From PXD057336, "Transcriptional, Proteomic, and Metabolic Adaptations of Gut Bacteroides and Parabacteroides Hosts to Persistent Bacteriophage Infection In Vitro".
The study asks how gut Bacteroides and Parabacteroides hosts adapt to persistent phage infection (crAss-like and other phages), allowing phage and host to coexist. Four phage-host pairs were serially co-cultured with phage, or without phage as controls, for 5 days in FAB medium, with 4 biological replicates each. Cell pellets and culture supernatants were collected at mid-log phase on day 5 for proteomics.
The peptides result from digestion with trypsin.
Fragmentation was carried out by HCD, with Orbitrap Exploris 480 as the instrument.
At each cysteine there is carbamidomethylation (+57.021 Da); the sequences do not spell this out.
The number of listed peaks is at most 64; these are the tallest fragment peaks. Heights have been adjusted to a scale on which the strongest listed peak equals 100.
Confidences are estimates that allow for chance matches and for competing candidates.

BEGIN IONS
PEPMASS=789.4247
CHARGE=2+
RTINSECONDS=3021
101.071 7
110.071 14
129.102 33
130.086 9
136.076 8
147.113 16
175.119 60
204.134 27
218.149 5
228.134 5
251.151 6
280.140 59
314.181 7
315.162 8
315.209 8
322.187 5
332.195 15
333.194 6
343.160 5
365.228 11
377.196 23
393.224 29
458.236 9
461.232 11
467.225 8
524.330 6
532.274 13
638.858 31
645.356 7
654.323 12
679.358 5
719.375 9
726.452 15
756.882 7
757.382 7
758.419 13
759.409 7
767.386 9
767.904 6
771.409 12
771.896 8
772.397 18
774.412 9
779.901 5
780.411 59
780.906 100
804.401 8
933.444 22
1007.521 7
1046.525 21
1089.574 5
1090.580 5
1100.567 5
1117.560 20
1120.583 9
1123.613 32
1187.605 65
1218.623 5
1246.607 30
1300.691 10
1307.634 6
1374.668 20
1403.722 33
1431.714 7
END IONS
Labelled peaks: -
Putative peptide: unknown
Part of the spectrum fits: TRAEQAFELAEQGK, charge 2, m/z 789.40; its peaks: y1 147.11, y2 204.13, y3 332.20, b4 458.24, y4 461.23, y5 532.27, y6 645.36, b7 804.40, b8 933.44, b9 1046.53, b10 1117.56, b11 1246.61, b12 1374.67